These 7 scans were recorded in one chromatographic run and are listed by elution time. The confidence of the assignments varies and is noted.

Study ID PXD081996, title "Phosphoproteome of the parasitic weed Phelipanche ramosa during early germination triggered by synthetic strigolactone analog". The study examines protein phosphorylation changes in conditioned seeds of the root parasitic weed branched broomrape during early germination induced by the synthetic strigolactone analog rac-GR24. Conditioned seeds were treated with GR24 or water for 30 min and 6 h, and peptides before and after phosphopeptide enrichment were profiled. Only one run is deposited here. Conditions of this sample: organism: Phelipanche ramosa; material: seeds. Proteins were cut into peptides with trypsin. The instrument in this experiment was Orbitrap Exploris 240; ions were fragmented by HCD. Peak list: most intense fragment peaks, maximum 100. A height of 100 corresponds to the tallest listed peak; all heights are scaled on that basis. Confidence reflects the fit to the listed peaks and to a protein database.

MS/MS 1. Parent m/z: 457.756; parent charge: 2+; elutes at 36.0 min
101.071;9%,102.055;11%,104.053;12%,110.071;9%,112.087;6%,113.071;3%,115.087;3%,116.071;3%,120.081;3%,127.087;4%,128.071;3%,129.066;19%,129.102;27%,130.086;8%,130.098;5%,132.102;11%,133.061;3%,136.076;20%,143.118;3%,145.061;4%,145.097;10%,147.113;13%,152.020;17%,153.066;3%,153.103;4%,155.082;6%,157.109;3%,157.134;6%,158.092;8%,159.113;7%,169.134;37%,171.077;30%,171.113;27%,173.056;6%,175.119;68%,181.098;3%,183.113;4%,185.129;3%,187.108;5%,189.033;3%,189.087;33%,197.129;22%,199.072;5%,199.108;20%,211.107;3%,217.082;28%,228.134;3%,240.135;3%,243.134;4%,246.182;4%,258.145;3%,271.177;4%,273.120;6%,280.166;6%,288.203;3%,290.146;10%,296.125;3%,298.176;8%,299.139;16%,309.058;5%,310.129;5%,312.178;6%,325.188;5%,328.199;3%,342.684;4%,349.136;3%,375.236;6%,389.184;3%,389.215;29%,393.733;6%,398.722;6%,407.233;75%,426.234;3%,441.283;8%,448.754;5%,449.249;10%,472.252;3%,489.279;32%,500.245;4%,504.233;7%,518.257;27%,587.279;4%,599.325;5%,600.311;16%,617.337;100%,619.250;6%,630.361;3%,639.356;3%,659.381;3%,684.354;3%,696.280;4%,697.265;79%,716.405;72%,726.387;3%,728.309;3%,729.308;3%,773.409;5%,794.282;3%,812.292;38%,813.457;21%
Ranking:
  TPVQNSLR	almost certain
Calculated monoisotopic mass: 913.4981 Da
Cleavages seen: 7 of 7
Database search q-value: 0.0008
Precursor neutral mass: 913.497 Da
Fragment assignments: [(175.119, "y1"), (288.203, "y2"), (375.236, "y3"), (489.279, "y4"), (617.337, "y5"), (716.405, "y6"), (813.457, "y7"), (407.233, "y7++"), (199.108, "b2"), (298.176, "b3"), (426.234, "b4"), (157.109, "y1-H2O"), (158.092, "y1-NH3"), (271.177, "y2-NH3"), (472.252, "y4-NH3"), (599.325, "y5-H2O"), (600.311, "y5-NH3"), (398.722, "y7-NH3++"), (181.098, "b2-H2O"), (280.166, "b3-H2O"), (171.113, "a2"), (448.754, "p-H2O++"), (169.134, "internal PV-CO"), (197.129, "internal PV"), (228.134, "internal VQ"), (325.188, "internal PVQ"), (101.071, "immonium Q"), (112.087, "immonium R-NH3")]

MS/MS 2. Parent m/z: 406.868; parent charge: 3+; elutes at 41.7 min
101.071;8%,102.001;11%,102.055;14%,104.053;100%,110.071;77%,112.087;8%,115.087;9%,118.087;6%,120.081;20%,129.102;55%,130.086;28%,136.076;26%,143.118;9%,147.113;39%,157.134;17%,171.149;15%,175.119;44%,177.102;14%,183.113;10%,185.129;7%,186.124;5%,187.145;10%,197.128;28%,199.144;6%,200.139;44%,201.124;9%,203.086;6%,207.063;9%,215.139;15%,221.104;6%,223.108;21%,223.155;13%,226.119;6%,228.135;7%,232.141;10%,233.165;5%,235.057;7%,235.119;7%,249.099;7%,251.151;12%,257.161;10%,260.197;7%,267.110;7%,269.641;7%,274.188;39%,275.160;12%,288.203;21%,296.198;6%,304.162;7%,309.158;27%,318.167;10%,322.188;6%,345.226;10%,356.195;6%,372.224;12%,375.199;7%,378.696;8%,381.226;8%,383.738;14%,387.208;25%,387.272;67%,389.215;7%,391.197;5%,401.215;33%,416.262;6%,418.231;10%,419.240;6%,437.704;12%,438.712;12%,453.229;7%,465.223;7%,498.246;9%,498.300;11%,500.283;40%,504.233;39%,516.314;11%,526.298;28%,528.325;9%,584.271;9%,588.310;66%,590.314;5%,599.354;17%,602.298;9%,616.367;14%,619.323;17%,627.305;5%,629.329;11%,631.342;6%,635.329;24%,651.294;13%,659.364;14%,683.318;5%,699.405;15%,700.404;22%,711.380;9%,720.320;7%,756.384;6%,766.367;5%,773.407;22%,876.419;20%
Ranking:
  HLAMMPHPER	almost certain
Calculated monoisotopic mass: 1217.5798 Da
Cleavages seen: 8 of 9
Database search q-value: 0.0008
Precursor neutral mass: 1217.582 Da
Fragment assignments: [(175.119, "y1"), (304.162, "y2"), (401.215, "y3"), (269.641, "y4++"), (635.329, "y5"), (318.167, "y5++"), (766.367, "y6"), (251.151, "b2"), (322.188, "b3"), (453.229, "b4"), (584.271, "b5"), (223.155, "a2"), (102.055, "immonium E"), (104.053, "immonium M"), (110.071, "immonium H"), (112.087, "immonium R-NH3")]

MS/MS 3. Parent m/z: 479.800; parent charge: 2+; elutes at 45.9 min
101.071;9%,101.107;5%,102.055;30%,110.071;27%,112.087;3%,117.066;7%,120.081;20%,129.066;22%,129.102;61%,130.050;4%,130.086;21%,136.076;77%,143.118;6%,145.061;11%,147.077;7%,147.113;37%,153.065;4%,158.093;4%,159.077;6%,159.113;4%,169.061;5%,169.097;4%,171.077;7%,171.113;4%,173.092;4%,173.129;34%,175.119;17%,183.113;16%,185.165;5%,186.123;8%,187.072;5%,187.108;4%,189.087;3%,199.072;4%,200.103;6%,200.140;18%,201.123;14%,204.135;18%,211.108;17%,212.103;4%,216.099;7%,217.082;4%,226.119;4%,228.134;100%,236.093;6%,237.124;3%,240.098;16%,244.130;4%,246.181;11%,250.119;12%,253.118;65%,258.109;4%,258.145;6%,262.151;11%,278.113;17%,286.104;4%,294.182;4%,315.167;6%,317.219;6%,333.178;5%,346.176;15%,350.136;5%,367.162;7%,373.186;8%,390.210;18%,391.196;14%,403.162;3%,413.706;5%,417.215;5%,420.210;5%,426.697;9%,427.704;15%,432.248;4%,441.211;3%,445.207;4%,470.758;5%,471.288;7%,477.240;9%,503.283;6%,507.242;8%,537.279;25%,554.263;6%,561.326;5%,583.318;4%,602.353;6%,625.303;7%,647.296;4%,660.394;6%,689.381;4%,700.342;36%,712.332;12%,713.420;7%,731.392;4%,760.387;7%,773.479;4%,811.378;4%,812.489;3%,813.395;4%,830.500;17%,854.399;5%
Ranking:
  KGLVSVEVK	highly likely
Calculated monoisotopic mass: 957.5859 Da
Cleavages seen: 6 of 8
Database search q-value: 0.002
Precursor neutral mass: 957.585 Da
Fragment assignments: [(147.113, "y1"), (246.181, "y2"), (561.326, "y5"), (660.394, "y6"), (773.479, "y7"), (830.500, "y8"), (186.123, "b2"), (713.420, "b7"), (812.489, "b8"), (129.102, "y1-H2O"), (130.086, "y1-NH3"), (169.097, "b2-NH3"), (101.107, "a1"), (471.288, "p-NH3++"), (102.055, "immonium E")]

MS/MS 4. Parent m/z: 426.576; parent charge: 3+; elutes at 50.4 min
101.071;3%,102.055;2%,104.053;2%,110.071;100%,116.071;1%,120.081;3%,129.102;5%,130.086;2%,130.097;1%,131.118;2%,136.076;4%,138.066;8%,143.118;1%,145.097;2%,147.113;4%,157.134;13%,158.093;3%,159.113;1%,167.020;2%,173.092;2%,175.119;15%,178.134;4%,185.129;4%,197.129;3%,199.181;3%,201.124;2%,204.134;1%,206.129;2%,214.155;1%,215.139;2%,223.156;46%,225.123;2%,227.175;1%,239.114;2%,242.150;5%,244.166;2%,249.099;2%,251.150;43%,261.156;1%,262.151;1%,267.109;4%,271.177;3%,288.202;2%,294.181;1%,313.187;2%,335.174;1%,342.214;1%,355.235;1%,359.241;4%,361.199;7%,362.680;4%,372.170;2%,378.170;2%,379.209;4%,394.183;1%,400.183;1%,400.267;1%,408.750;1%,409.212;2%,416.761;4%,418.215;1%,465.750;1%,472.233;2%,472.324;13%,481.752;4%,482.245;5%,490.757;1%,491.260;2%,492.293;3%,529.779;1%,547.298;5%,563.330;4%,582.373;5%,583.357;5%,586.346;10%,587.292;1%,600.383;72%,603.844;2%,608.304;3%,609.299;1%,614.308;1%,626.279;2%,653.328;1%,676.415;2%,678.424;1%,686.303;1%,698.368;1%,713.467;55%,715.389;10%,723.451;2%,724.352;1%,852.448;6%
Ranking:
  ALLQHEWRPK	about even
  ALIQHEWRPK	about even
Precursor neutral mass: 1276.706 Da
Fragment assignments for the leading candidate: [(147.113, "y1"), (244.166, "y2"), (400.267, "y3"), (586.346, "y4"), (715.389, "y5"), (852.448, "y6"), (490.757, "y7++"), (547.298, "y8++"), (603.844, "y9++"), (185.129, "b2"), (563.330, "b5"), (129.102, "y1-H2O"), (130.086, "y1-NH3"), (698.368, "y5-NH3"), (418.215, "y6-NH3++"), (481.752, "y7-H2O++"), (482.245, "y7-NH3++"), (157.134, "a2"), (355.235, "internal LLQ"), (379.209, "internal LQH"), (472.233, "internal EWR"), (492.293, "internal LLQH"), (101.071, "immonium Q"), (102.055, "immonium E"), (110.071, "immonium H"), (491.260, "y7++ iso1")]

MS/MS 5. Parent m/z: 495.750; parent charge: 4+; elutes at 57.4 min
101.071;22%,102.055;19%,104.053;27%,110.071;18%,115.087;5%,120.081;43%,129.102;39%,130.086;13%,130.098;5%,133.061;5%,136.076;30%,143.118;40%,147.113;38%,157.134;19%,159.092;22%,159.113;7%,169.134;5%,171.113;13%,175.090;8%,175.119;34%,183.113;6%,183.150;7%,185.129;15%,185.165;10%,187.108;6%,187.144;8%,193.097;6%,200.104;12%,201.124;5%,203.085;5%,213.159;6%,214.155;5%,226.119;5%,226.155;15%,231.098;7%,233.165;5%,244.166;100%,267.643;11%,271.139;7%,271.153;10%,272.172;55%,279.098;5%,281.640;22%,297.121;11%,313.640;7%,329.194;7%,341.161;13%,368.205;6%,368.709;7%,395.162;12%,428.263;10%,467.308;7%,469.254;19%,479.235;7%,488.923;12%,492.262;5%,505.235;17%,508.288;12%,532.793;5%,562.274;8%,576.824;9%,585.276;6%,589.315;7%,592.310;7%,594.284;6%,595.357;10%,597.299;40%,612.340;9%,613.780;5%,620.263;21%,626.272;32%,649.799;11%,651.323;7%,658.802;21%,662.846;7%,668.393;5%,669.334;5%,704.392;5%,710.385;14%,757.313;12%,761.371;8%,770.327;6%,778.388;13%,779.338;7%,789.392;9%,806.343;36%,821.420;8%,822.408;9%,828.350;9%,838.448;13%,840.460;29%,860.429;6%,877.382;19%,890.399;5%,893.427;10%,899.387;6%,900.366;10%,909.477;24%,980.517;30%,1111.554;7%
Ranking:
  GVHAM[+15.9949]GGMAAQIPIRDDPK	highly likely
Calculated monoisotopic mass: 1978.9717 Da
Cleavages seen: 7 of 18
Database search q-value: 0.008
Precursor neutral mass: 1978.971 Da
Fragment assignments: [(147.113, "y1"), (244.166, "y2"), (840.460, "y7"), (576.824, "y10++"), (612.340, "y11++"), (626.272, "b7"), (313.640, "b7++"), (757.313, "b8"), (828.350, "b9"), (899.387, "b10"), (130.086, "y1-NH3"), (226.155, "y2-H2O"), (532.793, "y9-NH3++"), (562.274, "b7-CH4SO"), (129.102, "a2"), (271.139, "internal AAQ"), (597.299, "internal PIRDD"), (101.071, "immonium Q"), (104.053, "immonium M"), (110.071, "immonium H")]

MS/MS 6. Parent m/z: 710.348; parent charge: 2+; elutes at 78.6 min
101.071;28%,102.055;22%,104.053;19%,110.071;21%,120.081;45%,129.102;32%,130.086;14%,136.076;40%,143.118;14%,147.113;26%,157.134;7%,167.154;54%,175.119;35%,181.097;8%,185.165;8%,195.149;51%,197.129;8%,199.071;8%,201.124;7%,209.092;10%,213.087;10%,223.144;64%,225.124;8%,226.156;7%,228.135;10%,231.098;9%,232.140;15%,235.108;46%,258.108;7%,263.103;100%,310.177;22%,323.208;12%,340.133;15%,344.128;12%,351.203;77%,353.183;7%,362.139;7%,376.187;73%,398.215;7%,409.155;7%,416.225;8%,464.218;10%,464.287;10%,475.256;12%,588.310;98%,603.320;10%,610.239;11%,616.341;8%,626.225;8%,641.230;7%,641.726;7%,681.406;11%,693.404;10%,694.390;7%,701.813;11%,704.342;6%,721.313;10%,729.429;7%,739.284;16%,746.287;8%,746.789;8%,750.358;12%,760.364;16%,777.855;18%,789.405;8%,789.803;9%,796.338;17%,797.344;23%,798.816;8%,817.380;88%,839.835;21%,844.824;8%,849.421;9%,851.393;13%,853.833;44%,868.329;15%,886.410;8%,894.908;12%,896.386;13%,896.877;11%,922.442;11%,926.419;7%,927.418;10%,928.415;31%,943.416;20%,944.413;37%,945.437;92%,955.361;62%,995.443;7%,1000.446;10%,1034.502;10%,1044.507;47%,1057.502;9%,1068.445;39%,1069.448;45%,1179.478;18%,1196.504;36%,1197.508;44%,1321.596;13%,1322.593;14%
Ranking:
  DFIVQGGDPTGTGR	almost certain
Calculated monoisotopic mass: 1418.6790 Da
Cleavages seen: 8 of 13
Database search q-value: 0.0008
Precursor neutral mass: 1418.681 Da
Fragment assignments: [(175.119, "y1"), (232.140, "y2"), (588.310, "y6"), (760.364, "y8"), (817.380, "y9"), (945.437, "y10"), (1044.507, "y11"), (263.103, "b2"), (376.187, "b3"), (475.256, "b4"), (603.320, "b5"), (928.415, "y10-NH3"), (464.218, "y10-H2O++"), (235.108, "a2"), (101.071, "immonium Q"), (120.081, "immonium F")]

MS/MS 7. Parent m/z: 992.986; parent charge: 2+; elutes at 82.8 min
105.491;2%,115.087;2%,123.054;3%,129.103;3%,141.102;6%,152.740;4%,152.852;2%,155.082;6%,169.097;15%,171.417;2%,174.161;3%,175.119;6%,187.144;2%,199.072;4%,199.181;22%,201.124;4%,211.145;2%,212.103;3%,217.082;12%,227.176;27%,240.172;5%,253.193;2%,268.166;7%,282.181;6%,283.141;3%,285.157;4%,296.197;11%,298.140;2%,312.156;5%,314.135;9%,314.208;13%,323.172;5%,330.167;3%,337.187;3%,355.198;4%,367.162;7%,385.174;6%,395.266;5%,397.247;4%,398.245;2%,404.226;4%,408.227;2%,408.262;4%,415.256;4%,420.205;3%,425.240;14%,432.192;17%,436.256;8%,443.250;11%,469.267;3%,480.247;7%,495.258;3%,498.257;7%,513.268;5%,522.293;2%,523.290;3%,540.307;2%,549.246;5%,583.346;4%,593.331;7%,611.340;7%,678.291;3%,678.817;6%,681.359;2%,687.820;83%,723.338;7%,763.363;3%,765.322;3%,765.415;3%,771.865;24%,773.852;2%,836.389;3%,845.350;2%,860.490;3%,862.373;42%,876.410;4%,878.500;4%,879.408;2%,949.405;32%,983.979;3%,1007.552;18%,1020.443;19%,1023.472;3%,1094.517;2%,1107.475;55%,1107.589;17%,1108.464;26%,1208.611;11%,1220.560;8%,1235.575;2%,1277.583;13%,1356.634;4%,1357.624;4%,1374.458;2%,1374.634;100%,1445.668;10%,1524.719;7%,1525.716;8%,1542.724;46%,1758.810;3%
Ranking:
  LLSEPAPGISASPSEENMR	almost certain
Calculated monoisotopic mass: 1983.9572 Da
Cleavages seen: 16 of 18
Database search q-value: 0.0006
Precursor neutral mass: 1983.957 Da
Fragment assignments: [(175.119, "y1"), (420.205, "y3"), (549.246, "y4"), (678.291, "y5"), (765.322, "y6"), (862.373, "y7"), (949.405, "y8"), (1020.443, "y9"), (1107.475, "y10"), (1220.560, "y11"), (1277.583, "y12"), (1374.634, "y13"), (687.820, "y13++"), (1445.668, "y14"), (723.338, "y14++"), (1542.724, "y15"), (771.865, "y15++"), (836.389, "y16++"), (1758.810, "y17"), (227.176, "b2"), (314.208, "b3"), (443.250, "b4"), (540.307, "b5"), (611.340, "b6"), (765.415, "b8"), (878.500, "b9"), (845.350, "y7-NH3"), (1356.634, "y13-H2O"), (678.817, "y13-H2O++"), (1524.719, "y15-H2O"), (296.197, "b3-H2O"), (425.240, "b4-H2O"), (522.293, "b5-H2O"), (593.331, "b6-H2O"), (860.490, "b9-H2O"), (199.181, "a2"), (415.256, "a4"), (583.346, "a6"), (983.979, "p-H2O++"), (141.102, "internal PA-CO"), (155.082, "internal PG"), (169.097, "internal PA"), (199.072, "internal SE-H2O"), (201.124, "internal LS"), (217.082, "internal SE"), (268.166, "internal PGI"), (298.140, "internal EPA"), (312.156, "internal LSE-H2O"), (314.135, "internal SEP"), (323.172, "internal PAPG"), (330.167, "internal LSE"), (355.198, "internal PGIS"), (385.174, "internal SEPA"), (436.256, "internal PAPGI"), (513.268, "internal PGISAS"), (523.290, "internal PAPGIS"), (1525.716, "y15-H2O iso1")]